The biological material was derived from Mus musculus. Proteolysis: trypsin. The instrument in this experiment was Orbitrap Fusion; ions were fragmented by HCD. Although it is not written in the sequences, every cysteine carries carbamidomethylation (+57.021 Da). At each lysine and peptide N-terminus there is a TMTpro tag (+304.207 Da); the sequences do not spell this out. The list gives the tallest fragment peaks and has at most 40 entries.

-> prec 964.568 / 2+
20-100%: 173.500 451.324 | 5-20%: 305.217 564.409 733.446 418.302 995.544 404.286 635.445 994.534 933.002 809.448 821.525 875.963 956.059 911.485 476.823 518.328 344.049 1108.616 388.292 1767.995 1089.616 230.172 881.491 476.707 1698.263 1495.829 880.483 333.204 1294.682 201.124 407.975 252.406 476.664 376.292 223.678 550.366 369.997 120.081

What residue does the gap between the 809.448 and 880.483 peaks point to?
The spacing comes out at 71.035. That corresponds to alanine (A), residue mass 71.037.

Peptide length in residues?
Length: 11 residues.

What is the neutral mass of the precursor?
Taking the proton mass 1.00728 off the m/z and then multiplying by 2 gives 1927.121 Da.

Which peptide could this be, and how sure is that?
VNYQANIWALK - 0.99

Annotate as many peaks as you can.
ion	m/z
y1	451.32
y2	564.41
y3	635.45
y4	821.53
b1	404.29
b2	518.33
b4	809.45
b5	880.48
b6	994.53
b7-18	1089.62
a1	376.29
p-17(2+)	956.06
intact tag	305.22
b6 13C	995.54

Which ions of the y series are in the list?
y1, y2, y3 and y4.

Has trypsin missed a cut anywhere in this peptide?
Zero missed sites.

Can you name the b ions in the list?
b1, b2, b4, b5 and b6.

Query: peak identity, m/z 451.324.
At m/z 451.324 the ion is y1, which denotes the last residue (K), charge 1+.